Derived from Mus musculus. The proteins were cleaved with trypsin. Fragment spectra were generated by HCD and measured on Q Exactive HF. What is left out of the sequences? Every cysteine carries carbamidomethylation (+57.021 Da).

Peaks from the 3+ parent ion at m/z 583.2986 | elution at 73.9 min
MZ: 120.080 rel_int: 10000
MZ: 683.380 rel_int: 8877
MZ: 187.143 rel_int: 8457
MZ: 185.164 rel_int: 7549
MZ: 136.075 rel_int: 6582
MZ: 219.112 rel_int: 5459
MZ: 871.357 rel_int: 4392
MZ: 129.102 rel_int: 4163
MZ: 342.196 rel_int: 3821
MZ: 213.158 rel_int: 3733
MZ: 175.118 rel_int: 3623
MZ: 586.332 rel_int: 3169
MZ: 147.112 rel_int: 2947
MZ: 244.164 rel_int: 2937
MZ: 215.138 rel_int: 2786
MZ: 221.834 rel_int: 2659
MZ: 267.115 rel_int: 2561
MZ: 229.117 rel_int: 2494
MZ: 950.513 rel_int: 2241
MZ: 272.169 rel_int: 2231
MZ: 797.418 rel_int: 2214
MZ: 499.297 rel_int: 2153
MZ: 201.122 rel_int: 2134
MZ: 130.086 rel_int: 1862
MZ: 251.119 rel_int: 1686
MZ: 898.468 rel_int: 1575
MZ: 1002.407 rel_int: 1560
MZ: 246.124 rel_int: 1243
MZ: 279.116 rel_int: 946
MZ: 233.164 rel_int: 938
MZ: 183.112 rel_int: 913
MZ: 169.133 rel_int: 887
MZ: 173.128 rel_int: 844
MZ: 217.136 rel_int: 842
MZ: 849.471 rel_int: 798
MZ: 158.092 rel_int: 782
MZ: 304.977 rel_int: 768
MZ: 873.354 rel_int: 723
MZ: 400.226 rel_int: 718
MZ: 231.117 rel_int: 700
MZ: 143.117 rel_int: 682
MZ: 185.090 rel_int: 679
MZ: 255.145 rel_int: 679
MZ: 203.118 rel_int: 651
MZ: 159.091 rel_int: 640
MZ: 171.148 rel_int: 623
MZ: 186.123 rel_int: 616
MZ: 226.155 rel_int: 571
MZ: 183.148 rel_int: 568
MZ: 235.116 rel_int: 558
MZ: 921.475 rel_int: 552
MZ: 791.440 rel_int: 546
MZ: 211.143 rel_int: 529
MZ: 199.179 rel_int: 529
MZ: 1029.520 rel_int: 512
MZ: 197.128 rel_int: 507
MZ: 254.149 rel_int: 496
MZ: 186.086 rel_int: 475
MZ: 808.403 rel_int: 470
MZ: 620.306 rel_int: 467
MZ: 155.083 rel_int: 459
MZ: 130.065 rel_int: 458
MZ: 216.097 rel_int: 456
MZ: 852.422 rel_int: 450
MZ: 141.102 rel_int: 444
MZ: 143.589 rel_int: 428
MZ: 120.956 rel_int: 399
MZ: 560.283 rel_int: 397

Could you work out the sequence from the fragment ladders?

The precursor at m/z 583.2986, charge 3+, has a neutral mass of 1746.874 Da.

y series | from C-terminus | start H2O + H+ (19.018):
y1 175.118: +156.100 = R
y2 272.169: +97.051 = P
y3 400.226: +128.057 = Q
y4 499.297: +99.071 = V
y5 586.332: +87.035 = S
y6 683.380: +97.048 = P
y7 797.418: +114.038 = N
y8 898.468: +101.050 = T
y9 1029.520: +131.052 = M
The last y ion falls 718.36 short of MH+, which corresponds to unidentified residues

b series (read from the N-terminus; start 1.007, a proton):
b2 213.158: +212.151 = perhaps L/I + V (order unknown)
b3 342.196: +129.038 = E

Given the precursor mass, the b ion at 342.196 and the y ion at 1029.520 break bonds that are 377.17 apart: unidentified residues

These steps get as far as [212.151 Da]E[377.17 Da]MTNPSVQPR, leaving the gaps open.

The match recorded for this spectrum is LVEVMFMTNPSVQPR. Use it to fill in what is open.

- LV: calculated 212.152, observed 212.151
- VMF: calculated 377.177, observed 377.17
Total: 1746.880 Da calculated, 1746.874 Da from the precursor.

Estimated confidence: 0.99
Fragment assignments: F immonium 120.080; y1-17 158.092; y1 175.118; a2 185.164; b2 213.158; y2-17 255.145; y2 272.169; b3 342.196; y3 400.226; y4 499.297; y5 586.332; y6 683.380; y7 797.418; y8 898.468; y9 1029.520